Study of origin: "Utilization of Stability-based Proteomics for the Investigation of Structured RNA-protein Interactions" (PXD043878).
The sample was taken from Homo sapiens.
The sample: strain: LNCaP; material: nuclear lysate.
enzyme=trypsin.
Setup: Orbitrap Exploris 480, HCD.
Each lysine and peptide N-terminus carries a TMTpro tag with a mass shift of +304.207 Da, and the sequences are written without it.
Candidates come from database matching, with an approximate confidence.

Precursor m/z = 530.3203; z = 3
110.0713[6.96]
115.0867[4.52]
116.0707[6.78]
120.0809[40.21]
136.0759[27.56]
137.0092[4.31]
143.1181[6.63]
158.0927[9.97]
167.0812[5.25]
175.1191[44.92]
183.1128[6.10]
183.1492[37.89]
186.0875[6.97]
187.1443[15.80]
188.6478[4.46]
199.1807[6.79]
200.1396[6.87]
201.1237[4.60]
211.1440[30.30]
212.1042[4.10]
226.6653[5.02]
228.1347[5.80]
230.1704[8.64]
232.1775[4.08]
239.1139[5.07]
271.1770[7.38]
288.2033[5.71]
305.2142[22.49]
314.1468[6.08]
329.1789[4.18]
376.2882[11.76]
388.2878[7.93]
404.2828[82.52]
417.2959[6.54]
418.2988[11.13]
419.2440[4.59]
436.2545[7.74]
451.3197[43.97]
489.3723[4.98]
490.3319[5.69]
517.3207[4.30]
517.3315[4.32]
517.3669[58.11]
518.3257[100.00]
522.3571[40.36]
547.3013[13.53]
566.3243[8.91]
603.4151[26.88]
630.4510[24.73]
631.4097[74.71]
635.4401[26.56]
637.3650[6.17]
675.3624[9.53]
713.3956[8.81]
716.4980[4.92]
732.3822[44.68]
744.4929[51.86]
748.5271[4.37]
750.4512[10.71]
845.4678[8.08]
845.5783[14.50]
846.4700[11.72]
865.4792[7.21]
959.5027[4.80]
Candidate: VLLNIGQQMLR
ID confidence: 99%
Calculated monoisotopic mass: 1587.9455 Da; Explained intensity: 38%; Protein: High affinity cationic amino acid transporter 1 (SLC7A1, P30825); Location: 5-15; Organism: Homo sapiens; Order not shown by the fragments: none
Interpreted peaks: 158.09 y1-NH3 | 175.12 y1 | 271.18 y2-NH3 | 288.20 y2 | 305.21 whole tag | 314.15 internal-GQQ | 376.29 a1 | 404.28 b1 | 419.24 y3 | 489.37 a2 | 517.37 b2 | 547.30 y4 | 630.45 b3 | 675.36 y5 | 716.50 a4 | 732.38 y6 | 744.49 b4 | 845.47 y7 | 959.50 y8